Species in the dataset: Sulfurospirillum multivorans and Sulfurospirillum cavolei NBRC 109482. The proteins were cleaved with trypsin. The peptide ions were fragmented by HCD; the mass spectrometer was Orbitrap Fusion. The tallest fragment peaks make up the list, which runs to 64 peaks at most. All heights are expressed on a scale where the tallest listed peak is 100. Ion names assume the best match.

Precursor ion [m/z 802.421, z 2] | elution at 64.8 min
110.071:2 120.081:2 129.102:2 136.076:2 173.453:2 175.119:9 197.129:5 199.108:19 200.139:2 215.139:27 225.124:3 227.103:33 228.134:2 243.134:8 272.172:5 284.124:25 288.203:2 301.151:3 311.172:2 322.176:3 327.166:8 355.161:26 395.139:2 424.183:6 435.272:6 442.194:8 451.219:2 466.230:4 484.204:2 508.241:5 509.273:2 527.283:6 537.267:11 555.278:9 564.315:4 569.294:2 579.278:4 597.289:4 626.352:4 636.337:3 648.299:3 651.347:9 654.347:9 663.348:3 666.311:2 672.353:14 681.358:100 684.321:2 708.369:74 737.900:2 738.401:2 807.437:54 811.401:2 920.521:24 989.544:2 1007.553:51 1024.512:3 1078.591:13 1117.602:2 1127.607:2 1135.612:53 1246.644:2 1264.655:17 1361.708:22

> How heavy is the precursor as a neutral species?
With 1.00728 as the proton mass, (m/z − 1.00728) × 2 = 1602.827 Da.

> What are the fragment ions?
y(1) +R	175.119
y(2) +I	288.203
y(3) +F	435.272
y(4) +E	564.315
y(5) +S	651.347
y(6) +G	708.369
y(7) +V	807.437
y(8) +L	920.521
y(9) +S	1007.553
y(10) +A	1078.591
y(11) +G	1135.612
y(12) +E	1264.655
y(13) +P	1361.708
y(13)++	681.358
y(14)++ +L	737.900
b(2) +EL	243.134
b(6)	597.289
b(7) +S	684.321
y(9)-H2O	989.544
y(11)-H2O	1117.602
y(12)-H2O	1246.644
y(13)-H2O++	672.353
b(2)-H2O	225.124
b(3)-H2O	322.176
b(4)-H2O	451.219
b(5)-H2O	508.241
b(6)-H2O	579.278
b(7)-H2O	666.311
a(2)	215.139
a(6)	569.294
int PE-CO	199.108
int PE	227.103
int PEG	284.124
int PEGA	355.161
int PEGAS	442.194
int PEGASL	555.278
Imm-F	120.081
y(14)++ isotope	738.401

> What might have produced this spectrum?
ELPEGASLVGSEFIR (99%)

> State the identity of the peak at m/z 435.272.
The signal at m/z 435.272 corresponds to y(3), namely the last 3 residues (FIR), charge 1+.

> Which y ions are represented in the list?
y1, y2, y3, y4, y5, y6, y7, y8, y9, y10, y11, y12, y13 and y14.

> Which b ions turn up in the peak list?
b2, b6 and b7.

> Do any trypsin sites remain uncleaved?
There are none.